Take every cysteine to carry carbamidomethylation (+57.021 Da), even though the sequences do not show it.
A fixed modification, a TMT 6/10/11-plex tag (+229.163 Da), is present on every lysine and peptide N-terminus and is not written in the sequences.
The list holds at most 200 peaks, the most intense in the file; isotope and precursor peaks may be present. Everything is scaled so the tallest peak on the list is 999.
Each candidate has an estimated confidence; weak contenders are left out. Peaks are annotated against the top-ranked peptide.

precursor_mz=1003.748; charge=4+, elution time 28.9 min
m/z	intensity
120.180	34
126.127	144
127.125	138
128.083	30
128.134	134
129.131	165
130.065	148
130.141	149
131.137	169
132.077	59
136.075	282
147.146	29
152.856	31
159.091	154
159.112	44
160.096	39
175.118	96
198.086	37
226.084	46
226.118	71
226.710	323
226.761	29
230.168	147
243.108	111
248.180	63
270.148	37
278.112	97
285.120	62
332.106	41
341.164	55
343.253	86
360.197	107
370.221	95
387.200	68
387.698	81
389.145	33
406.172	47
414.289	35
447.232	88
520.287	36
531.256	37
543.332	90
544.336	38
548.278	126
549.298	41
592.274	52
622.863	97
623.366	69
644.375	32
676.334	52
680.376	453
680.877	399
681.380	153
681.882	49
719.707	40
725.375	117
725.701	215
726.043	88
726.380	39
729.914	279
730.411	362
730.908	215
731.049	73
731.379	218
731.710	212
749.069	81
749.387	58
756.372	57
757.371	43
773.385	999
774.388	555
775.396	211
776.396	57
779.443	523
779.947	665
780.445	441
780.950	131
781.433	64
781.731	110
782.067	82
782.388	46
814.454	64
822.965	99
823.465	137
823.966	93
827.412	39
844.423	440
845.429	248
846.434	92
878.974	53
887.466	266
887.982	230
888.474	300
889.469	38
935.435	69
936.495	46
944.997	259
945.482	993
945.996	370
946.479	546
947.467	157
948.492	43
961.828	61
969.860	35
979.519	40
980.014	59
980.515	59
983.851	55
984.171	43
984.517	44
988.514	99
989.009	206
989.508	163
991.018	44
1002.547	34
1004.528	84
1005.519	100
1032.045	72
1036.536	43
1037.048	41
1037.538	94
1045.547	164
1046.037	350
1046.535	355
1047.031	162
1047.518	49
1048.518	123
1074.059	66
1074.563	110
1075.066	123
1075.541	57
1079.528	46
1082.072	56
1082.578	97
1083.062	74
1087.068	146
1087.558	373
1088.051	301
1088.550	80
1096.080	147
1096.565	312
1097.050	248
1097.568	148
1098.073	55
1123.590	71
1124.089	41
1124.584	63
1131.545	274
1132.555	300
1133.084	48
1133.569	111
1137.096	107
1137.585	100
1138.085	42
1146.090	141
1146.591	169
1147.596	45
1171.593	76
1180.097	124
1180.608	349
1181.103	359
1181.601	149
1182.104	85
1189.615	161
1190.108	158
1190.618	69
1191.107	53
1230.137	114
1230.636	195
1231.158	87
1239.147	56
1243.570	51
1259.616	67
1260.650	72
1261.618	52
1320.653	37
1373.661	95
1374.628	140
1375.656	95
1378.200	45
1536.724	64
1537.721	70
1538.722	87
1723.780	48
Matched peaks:
* 175.118 = y1 +R
* 360.197 = y3 +GQ
* 447.232 = y4 +S
* 548.278 = y5 +T
* 676.334 = y6 +Q
* 773.385 = y7 +P
* 387.200 = y7²⁺
* 844.423 = y8 +A
* 945.482 = y9 +T
* 1131.545 = y10 +W
* 1259.616 = y11 +Q
* 1373.661 = y12 +N
* 1536.724 = y13 +Y
* 343.253 = b1 +L
* 414.289 = b2 +A
* 543.332 = b3 +E
* 644.375 = b4 +T
* 887.466 = b6 +QD
* 622.863 = b7²⁺ +K
* 680.376 = b8²⁺ +D
* 729.914 = b9²⁺ +V
* 779.443 = b10²⁺ +V
* 822.965 = b11²⁺ +S
* 944.997 = b13²⁺ +ED
* 988.514 = b14²⁺ +S
* 1045.547 = b15²⁺ +N
* 1096.080 = b16²⁺ +T
* 531.256 = y5-NH3
* 756.372 = y7-NH3
* 827.412 = y8-NH3
* 1375.656 = y25-H2O²⁺
* 814.454 = b11-NH3²⁺
* 878.974 = b12-NH3²⁺
* 936.495 = b13-NH3²⁺
* 979.519 = b14-H2O²⁺
* 980.014 = b14-NH3²⁺
* 1036.536 = b15-H2O²⁺
* 1087.068 = b16-H2O²⁺
* 1087.558 = b16-NH3²⁺
* 1137.096 = b17-NH3²⁺
* 1180.097 = b18-H2O²⁺
* 1180.608 = b18-NH3²⁺
* 1230.137 = b19-NH3²⁺
* 226.118 = internal PQ
* 243.108 = internal NQ
* 270.148 = internal TAP
* 278.112 = internal YN
* 332.106 = internal SED
* 406.172 = internal YNQ
* 136.075 = immonium Y
* 159.091 = immonium W
* 230.168 = intact tag
* 126.127 = reporter ion
* 127.125 = reporter ion
* 128.134 = reporter ion
* 129.131 = reporter ion
* 130.141 = reporter ion
* 131.137 = reporter ion
* 160.096 = immonium W M+1
* 544.336 = b3 M+1
* 623.366 = b7²⁺ M+1
* 680.877 = b8²⁺ M+1
* 681.380 = b8²⁺ M+2
* 681.882 = b8²⁺ M+3
* 730.411 = b9²⁺ M+1
* 730.908 = b9²⁺ M+2
* 757.371 = y7-NH3 M+1
* 774.388 = y7 M+1
* 775.396 = y7 M+2
* 776.396 = y7 M+3
* 779.947 = b10²⁺ M+1
* 780.445 = b10²⁺ M+2
* 780.950 = b10²⁺ M+3
* 823.465 = b11²⁺ M+1
* 823.966 = b11²⁺ M+2
* 845.429 = y8 M+1
* 846.434 = y8 M+2
* 888.474 = b6 M+1
* 889.469 = b6 M+2
* 946.479 = y9 M+1
* 947.467 = y9 M+2
* 980.515 = b14-NH3²⁺ M+1
* 989.009 = b14²⁺ M+1
* 989.508 = b14²⁺ M+2
* 1037.048 = b15-H2O²⁺ M+1
* 1037.538 = b15-H2O²⁺ M+2
* 1046.037 = b15²⁺ M+1
* 1046.535 = b15²⁺ M+2
* 1047.031 = b15²⁺ M+3
* 1088.051 = b16-NH3²⁺ M+1
* 1088.550 = b16-NH3²⁺ M+2
* 1096.565 = b16²⁺ M+1
* 1097.050 = b16²⁺ M+2
* 1097.568 = b16²⁺ M+3
* 1132.555 = y10 M+1
* 1133.569 = y10 M+2
* 1137.585 = b17-NH3²⁺ M+1
* 1138.085 = b17-NH3²⁺ M+2
* 1181.103 = b18-NH3²⁺ M+1
* 1181.601 = b18-NH3²⁺ M+2
* 1182.104 = b18-NH3²⁺ M+3
* 1230.636 = b19-NH3²⁺ M+1
* 1231.158 = b19-NH3²⁺ M+2
* 1537.721 = y13 M+1
* 1538.722 = y13 M+2
Proposed peptide: LAETQDKDVVSEDSNTVSVYNQWTAPQTSGQR
Conf.: very strong
Runners-up: none
PTMs: only the fixed ones; Formula: C165[13C]8H273N45[15N]2O62; Calculated mass: 4010.9863 Da; Matched intensity: 74%; Cleavages seen: 26 of 31; Observed mass: 4010.963 Da; Stretches of unproven order: Q5-D6, E12-D13, V17-V19, G30-Q31

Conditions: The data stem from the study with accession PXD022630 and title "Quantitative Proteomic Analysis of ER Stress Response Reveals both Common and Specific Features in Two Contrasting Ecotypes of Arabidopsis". The analysed material came from Arabidopsis thaliana. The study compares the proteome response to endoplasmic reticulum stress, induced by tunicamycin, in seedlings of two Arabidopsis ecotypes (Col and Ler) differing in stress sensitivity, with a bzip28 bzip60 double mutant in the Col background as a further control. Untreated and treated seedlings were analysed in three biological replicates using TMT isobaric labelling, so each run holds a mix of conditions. Sample conditions: material: whole seedlings. Protease: trypsin. How were the spectra acquired? On Q Exactive, using HCD.